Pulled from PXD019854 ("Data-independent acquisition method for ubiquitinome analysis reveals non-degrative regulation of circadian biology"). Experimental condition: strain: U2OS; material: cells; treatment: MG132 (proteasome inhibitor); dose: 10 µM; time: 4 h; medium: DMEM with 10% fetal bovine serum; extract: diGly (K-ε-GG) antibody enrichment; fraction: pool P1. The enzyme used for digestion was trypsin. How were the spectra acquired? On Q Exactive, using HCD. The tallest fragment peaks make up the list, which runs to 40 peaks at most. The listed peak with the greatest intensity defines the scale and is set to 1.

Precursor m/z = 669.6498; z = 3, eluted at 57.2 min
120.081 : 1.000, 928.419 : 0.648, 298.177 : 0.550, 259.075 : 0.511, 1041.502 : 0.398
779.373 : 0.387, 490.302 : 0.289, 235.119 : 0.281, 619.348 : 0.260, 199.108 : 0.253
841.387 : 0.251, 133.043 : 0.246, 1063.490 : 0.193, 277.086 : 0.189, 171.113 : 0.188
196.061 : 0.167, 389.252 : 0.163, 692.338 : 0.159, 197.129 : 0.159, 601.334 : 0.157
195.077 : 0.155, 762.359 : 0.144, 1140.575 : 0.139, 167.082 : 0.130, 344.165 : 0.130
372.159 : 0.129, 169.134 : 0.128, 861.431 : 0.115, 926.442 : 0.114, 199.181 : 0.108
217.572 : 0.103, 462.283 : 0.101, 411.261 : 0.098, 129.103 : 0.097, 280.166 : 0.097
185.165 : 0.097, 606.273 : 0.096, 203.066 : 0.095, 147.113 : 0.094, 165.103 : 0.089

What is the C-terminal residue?
Lysine, written K.

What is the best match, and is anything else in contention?
- EM[+15.9949]LPHVGVSDFC[+57.0215]ETK[+114.0429]K [0.99]

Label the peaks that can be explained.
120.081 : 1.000 [F immonium], 928.419 : 0.648 [unassigned], 298.177 : 0.550 [unassigned], 259.075 : 0.511 [b_2-H2O], 1041.502 : 0.398 [unassigned]
779.373 : 0.387 [y_5], 490.302 : 0.289 [y_3], 235.119 : 0.281 [internal PH], 619.348 : 0.260 [y_4], 199.108 : 0.253 [unassigned]
841.387 : 0.251 [unassigned], 133.043 : 0.246 [C(cam) immonium], 1063.490 : 0.193 [b_10-H2O], 277.086 : 0.189 [b_2], 171.113 : 0.188 [unassigned]
196.061 : 0.167 [unassigned], 389.252 : 0.163 [y_2], 692.338 : 0.159 [y_11^2+], 197.129 : 0.159 [unassigned], 601.334 : 0.157 [y_4-H2O]
195.077 : 0.155 [unassigned], 762.359 : 0.144 [b_7-H2O], 1140.575 : 0.139 [unassigned], 167.082 : 0.130 [unassigned], 344.165 : 0.130 [unassigned]
372.159 : 0.129 [b_3-H2O], 169.134 : 0.128 [unassigned], 861.431 : 0.115 [b_8-H2O], 926.442 : 0.114 [y_6], 199.181 : 0.108 [unassigned]
217.572 : 0.103 [unassigned], 462.283 : 0.101 [unassigned], 411.261 : 0.098 [unassigned], 129.103 : 0.097 [y_1-H2O], 280.166 : 0.097 [unassigned]
185.165 : 0.097 [unassigned], 606.273 : 0.096 [b_5-H2O], 203.066 : 0.095 [internal SD], 147.113 : 0.094 [y_1], 165.103 : 0.089 [unassigned]

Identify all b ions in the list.
b2.